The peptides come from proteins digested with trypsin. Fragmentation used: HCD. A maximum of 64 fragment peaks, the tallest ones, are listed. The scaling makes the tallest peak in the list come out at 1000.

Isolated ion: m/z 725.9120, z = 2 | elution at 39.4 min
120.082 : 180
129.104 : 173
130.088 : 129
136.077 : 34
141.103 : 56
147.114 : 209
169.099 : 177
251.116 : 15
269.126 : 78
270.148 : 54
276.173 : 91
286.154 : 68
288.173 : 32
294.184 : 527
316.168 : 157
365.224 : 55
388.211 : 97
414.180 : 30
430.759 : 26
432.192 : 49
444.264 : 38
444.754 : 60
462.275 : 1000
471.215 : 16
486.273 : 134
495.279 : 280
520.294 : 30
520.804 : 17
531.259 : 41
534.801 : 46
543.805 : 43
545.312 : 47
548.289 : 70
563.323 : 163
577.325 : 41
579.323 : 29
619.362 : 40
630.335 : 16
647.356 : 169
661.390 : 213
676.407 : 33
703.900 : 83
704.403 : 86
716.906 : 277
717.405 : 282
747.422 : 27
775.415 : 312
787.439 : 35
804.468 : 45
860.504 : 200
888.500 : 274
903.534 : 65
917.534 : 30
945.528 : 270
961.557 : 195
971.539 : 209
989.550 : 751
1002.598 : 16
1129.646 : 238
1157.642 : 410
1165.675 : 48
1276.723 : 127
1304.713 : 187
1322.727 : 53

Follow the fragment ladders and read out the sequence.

The 2+ precursor at m/z 725.9120 corresponds to a neutral mass of 1449.809 Da.

y series, C-terminal end first, starting from the mass of water plus a proton (19.018):
y1 147.114: +128.096 = K
y2 294.184: +147.070 = F
y3 365.224: +71.040 = A
y4 462.275: +97.051 = P
y5 563.323: +101.048 = T
y6 676.407: +113.084 = L/I
y7 804.468: +128.061 = Q
y8 903.534: +99.066 = V
y9 1002.598: +99.064 = V
y10 1165.675: +163.077 = Y
Gap between the last y ion and the whole peptide (MH+): 285.14 = a gap (could be E + R, or V + W, in either order)

b ladder, read from the N-terminal end, beginning with a proton (1.007):
b2 286.154: +285.147 = a gap (could be E + R, or V + W, in either order)
b4 548.289: +262.135 = a gap (could be V + Y, in either order)
b5 647.356: +99.067 = V
b6 775.415: +128.059 = Q
b7 888.500: +113.085 = L/I
b8 989.550: +101.050 = T
b10 1157.642: +168.092 = a gap (could be A + P, in either order)
b11 1304.713: +147.071 = F
Step from the last b ion to MH+ less water: 128.09 = K

That gives [gap 285.147]YVVQLTPAFK; these steps do not settle the rest. Leu and Ile weigh the same, so both are written L.

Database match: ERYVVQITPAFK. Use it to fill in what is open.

285.147: ER, 285.144 by calculation
Peptide mass: 1449.798 Da (calculated).

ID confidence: 0.99
Explained peaks: 147.11 = y1+; 294.18 = y2+; 365.22 = y3+; 462.28 = y4+; 563.32 = y5+; 676.41 = y6+; 804.47 = y7+; 903.53 = y8+; 1002.60 = y9+; 1165.68 = y10+; 661.39 = y11++; 286.15 = b2+; 548.29 = b4+; 647.36 = b5+; 775.42 = b6+; 388.21 = b6++; 888.50 = b7+; 444.75 = b7++; 989.55 = b8+; 495.28 = b8++; 543.81 = b9++; 1157.64 = b10+; 579.32 = b10++; 1304.71 = b11+; 129.10 = y1-H2O+; 130.09 = y1-NH3+; 276.17 = y2-H2O+; 444.26 = y4-H2O+; 545.31 = y5-H2O+; 787.44 = y7-NH3+; 269.13 = b2-NH3+; 432.19 = b3-NH3+; 531.26 = b4-NH3+; 630.34 = b5-NH3+; 971.54 = b8-H2O+; 486.27 = b8-H2O++; 534.80 = b9-H2O++; 520.29 = a4+; 619.36 = a5+; 747.42 = a6+; 860.50 = a7+; 961.56 = a8+; 1129.65 = a10+; 1276.72 = a11+; 716.91 = precursor-H2O++; 717.41 = precursor-NH3++; 141.10 = int PA-CO; 169.10 = int PA; 270.15 = int TPA; 316.17 = int PAF; 120.08 = immonium F; 136.08 = immonium Y